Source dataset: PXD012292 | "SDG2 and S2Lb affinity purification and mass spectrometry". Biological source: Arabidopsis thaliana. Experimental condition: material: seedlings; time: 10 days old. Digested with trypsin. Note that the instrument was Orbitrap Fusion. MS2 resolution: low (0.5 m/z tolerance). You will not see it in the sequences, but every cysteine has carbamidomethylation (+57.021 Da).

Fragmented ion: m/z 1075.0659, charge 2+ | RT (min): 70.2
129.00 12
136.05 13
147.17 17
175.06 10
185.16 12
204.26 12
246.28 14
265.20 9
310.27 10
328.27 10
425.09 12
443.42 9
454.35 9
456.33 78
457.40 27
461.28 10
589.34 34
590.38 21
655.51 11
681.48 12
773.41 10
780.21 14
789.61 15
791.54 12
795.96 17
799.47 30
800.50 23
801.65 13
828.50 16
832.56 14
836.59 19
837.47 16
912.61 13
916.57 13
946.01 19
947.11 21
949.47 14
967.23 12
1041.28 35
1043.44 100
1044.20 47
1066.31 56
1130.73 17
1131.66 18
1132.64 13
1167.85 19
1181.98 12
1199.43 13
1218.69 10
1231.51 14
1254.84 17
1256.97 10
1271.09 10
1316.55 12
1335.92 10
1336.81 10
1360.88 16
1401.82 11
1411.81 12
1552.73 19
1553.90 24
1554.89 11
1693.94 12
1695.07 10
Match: IGSQM(ox)KENDLVESFVPLVK
Conf.: high
Could also be: none
Mods: oxidation on M5
Precursor error: +1.7 ppm
Share of listed intensity explained: 23%
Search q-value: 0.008
Organism: Arabidopsis thaliana
Order taken from the database: I1-D9, L10-V11, S13-V15, P16-L17
Peaks accounted for:
  147.17 y1
  246.28 y2
  456.33 y4
  789.61 y7
  1130.73 y10
  1231.51 b11
  1693.94 b15
  773.41 b7-NH3
  1066.31 precursor-H2O^2
  457.40 y4 isotope
  1695.07 b15 isotope